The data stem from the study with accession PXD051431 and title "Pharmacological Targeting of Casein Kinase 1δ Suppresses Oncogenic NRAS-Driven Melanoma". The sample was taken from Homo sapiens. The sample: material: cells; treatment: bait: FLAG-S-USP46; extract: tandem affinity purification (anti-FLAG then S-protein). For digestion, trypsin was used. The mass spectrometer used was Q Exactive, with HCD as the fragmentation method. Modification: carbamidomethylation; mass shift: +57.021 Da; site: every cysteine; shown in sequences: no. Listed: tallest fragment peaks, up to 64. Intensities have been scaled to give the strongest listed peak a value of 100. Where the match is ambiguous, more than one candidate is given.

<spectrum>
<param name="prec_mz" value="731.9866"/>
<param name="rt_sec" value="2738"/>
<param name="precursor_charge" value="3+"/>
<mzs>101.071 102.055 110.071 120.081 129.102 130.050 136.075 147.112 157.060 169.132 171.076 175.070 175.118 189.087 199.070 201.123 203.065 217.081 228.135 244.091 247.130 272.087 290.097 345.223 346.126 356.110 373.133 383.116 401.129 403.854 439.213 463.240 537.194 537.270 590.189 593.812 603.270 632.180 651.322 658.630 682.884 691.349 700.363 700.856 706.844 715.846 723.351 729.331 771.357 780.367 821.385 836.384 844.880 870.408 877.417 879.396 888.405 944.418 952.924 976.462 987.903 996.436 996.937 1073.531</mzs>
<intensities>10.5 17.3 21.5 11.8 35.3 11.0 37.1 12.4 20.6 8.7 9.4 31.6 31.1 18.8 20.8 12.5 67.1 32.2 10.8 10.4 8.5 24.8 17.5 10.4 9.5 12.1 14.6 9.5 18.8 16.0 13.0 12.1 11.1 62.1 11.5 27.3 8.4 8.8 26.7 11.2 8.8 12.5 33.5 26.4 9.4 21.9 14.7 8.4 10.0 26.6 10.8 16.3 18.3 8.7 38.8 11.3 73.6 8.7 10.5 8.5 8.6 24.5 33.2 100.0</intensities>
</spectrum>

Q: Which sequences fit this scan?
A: SDSESEEEDLPVGEEVCKR (confident, 99%)

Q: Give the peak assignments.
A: E immonium = 102.055, a2+ = 175.070, y1+ = 175.118, int SE-CO = 189.087, int SE-H2O = 199.070, b2+ = 203.065, int SE = 217.081, b3-H2O+ = 272.087, b3+ = 290.097, b4-H2O+ = 401.129, y7++ = 439.213, y3+ = 463.240, y9++ = 537.270, y10++ = 593.812, y11++ = 651.322, y5+ = 691.349, y12-H2O++ = 706.844, y12++ = 715.846, y13-H2O++ = 771.357, y13++ = 780.367, y14-NH3++ = 836.384, y14++ = 844.880, y7+ = 877.417, y15-H2O++ = 879.396, y15++ = 888.405, y16-NH3++ = 944.418, y16++ = 952.924, y17++ = 996.436, y17++ M+1 = 996.937, y9+ = 1073.531